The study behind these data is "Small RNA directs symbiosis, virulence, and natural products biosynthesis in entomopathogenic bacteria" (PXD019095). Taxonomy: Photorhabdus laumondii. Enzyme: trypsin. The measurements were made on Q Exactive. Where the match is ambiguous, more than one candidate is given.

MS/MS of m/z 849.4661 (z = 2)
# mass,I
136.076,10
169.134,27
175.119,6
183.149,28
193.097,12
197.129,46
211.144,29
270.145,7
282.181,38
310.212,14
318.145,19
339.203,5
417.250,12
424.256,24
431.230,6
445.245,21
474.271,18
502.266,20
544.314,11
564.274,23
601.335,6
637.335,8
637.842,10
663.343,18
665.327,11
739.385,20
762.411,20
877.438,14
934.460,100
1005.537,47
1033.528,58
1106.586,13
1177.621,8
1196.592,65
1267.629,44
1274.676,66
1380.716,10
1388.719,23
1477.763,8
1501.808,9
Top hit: PVINPATPSDIVGYVR, probable
Modifications: none
Theoretical neutral mass: 1696.9148 Da
Error: +1.7 ppm
Bond coverage: 7 of 15
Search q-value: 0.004
Source protein: Bifunctional protein PutA (putA, A0A6L9JJ78)
Position in protein: 666-681
Protein's organism: Photorhabdus laumondii
Measured neutral mass: 1696.918 Da
Order taken from the database: P1-V2, P8-V15
Explained peaks:
ion	m/z
y12	1274.676
y9	1005.537
b2	197.129
a2	169.134
b4	424.256
y13	1388.719
b3	310.212
y10	1106.586
imm. Y	136.076
y12++	637.842
y14	1501.808
y11	1177.621
int PAT	270.145
y1	175.119